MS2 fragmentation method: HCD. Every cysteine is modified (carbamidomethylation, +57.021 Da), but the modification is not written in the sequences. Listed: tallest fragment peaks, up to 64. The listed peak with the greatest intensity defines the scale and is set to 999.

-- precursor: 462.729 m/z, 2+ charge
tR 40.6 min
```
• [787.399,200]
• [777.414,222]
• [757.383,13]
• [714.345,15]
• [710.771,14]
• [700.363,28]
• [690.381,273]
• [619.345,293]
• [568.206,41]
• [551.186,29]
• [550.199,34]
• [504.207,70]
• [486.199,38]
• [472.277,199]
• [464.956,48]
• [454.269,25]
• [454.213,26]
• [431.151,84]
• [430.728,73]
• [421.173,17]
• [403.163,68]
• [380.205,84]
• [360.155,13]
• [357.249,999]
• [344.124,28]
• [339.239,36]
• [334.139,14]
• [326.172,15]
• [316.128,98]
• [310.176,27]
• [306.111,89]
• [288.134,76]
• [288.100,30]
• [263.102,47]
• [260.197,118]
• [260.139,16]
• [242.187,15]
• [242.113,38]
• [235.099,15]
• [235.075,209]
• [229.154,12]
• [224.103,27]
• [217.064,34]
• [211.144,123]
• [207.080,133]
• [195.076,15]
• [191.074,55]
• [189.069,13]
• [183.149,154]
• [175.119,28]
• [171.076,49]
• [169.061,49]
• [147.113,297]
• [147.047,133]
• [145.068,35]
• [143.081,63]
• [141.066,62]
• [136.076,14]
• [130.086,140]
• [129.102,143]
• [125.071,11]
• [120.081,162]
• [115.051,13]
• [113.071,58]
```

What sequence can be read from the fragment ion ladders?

Precursor neutral mass is 923.443 Da (m/z 462.729, charge state 2+).

y ions: C-terminus first, starting mass water plus a proton (19.018):
y1 147.113: +128.095 = K
y2 260.197: +113.084 = L/I
y3 357.249: +97.052 = P
y4 472.277: +115.028 = D
y5 619.345: +147.068 = F
y6 690.381: +71.036 = A
y7 777.414: +87.033 = S
From the final y ion to the whole peptide (MH+): 147.04 = M(+15.99)

Beginning at a proton (1.007), read the b ions from the N-terminus:
b2 235.075: +234.068 = a gap that may be M(+15.99) + S (this step gives no order)
b3 306.111: +71.036 = A
b5 568.206: +262.095 = a gap that may be D + F, or M + M (this step gives no order)
Last b ion to whole peptide (MH+, less water): 338.23 = an open gap

The assignment is M[Oxidation]SAFDPLK, and calculation gives its mass as 923.442 Da. These steps cannot tell L from I.

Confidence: very high, 99%
Explained peaks: 120.081 (imm F); 129.102 (y1-H2O); 130.086 (y1-NH3); 147.113 (y1); 171.076 (b2-CH4SO); 183.149 (internal PL-CO); 207.080 (a2); 211.144 (internal PL); 217.064 (b2-H2O); 235.075 (b2); 242.113 (b3-CH4SO); 242.187 (y2-H2O); 260.197 (y2); 263.102 (internal FD); 288.100 (b3-H2O); 306.111 (b3); 310.176 (y5²⁺); 326.172 (internal DPL); 334.139 (internal AFD); 339.239 (y3-H2O); 357.249 (y3); 360.155 (internal FDP); 380.205 (y7-H2O²⁺); 421.173 (internal SAFD); 430.728 (p-CH4SO²⁺); 454.213 (p-NH3²⁺); 454.269 (y4-H2O); 472.277 (y4); 504.207 (b5-CH4SO); 550.199 (b5-H2O); 568.206 (b5); 619.345 (y5); 690.381 (y6); 714.345 (b7-CH4SO); 777.414 (y7)